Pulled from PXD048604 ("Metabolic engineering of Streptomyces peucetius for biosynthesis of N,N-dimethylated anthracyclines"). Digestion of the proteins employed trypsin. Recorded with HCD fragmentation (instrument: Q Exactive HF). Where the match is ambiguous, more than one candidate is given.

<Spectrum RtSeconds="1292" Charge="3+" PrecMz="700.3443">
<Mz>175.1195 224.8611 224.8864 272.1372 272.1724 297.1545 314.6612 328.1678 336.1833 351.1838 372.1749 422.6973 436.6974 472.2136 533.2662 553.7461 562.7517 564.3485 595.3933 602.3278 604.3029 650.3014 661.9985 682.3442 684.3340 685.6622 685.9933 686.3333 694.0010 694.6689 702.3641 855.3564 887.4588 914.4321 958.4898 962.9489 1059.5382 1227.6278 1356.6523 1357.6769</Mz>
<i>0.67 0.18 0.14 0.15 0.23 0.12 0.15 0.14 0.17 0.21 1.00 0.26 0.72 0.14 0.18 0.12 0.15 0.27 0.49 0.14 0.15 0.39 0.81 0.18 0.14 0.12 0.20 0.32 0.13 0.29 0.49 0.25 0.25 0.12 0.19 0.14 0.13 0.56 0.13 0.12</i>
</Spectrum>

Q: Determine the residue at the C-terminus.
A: Arginine, written R.

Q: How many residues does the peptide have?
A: The peptide is 19 residues long.

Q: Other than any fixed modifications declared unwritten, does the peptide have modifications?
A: No modifications to list.

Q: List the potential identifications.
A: DRAERDEPATASVPAQTER
Match confidence: very strong, 99%

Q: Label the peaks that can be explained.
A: y1 175.1195 | b2 272.1372 | internal PAQ 297.1545 | b5++ 314.6612 | y6++ 351.1838 | b6++ 372.1749 | b7++ 436.6974 | b4 472.2136 | y4 533.2662 | b10-NH3++ 562.7517 | y5 604.3029 | b12++ 650.3014 | y18+++ 661.9985 | y6-NH3 684.3340 | precursor-NH3+++ 694.6689 | b7-NH3 855.3564 | y8 887.4588 | y17++ 914.4321 | y9 958.4898 | b18++ 962.9489 | y10 1059.5382 | y12 1227.6278 | y13 1356.6523